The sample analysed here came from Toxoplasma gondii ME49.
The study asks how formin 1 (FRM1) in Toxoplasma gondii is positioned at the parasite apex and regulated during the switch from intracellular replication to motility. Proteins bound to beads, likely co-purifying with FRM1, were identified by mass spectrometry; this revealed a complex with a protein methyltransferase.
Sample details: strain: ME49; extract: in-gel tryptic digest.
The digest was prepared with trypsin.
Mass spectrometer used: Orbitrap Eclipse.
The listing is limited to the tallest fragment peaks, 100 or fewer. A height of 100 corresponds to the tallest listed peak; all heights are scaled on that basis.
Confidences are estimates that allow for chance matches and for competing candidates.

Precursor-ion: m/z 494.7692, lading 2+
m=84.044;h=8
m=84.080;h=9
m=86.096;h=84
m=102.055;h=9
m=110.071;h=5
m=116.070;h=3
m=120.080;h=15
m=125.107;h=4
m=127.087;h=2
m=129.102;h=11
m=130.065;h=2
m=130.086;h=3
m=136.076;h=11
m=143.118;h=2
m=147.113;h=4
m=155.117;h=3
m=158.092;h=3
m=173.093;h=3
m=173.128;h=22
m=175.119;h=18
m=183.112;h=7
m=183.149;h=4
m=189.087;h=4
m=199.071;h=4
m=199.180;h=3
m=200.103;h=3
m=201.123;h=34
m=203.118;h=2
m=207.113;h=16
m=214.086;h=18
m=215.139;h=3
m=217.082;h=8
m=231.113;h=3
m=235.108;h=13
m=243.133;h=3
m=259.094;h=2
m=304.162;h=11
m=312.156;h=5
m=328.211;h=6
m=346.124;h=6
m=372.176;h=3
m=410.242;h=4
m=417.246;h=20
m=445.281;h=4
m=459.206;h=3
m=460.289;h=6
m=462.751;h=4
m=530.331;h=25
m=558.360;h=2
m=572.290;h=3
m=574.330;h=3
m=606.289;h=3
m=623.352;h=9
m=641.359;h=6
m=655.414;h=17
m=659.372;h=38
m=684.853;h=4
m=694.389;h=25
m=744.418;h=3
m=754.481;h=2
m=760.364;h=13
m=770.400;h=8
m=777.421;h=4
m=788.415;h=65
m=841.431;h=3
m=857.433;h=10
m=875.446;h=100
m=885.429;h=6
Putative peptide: LSEELLER
Confidence: 99%
Theoretical neutral mass: 987.5237 Da
Intensity explained: 67%
Order not fixed by the main ion series: none
Ions assigned: {"E-H2O immonium": 84.044, "L/I immonium": 86.096, "E immonium": 102.055, "y1-NH3": 158.092, "a2": 173.128, "y1": 175.119, "b2-H2O": 183.112, "SE-CO internal": 189.087, "SE-H2O internal": 199.071, "b2": 201.123, "EL-CO internal": 215.139, "SE internal": 217.082, "EL internal": 243.133, "EE internal": 259.094, "y2": 304.162, "b3-H2O": 312.156, "SEE internal": 346.124, "EEL internal": 372.176, "y3": 417.246, "b4": 459.206, "y4": 530.331, "b5": 572.290, "y5-H2O": 641.359, "y5": 659.372, "y6-H2O": 770.400, "y6": 788.415, "y7-H2O": 857.433, "y7": 875.446}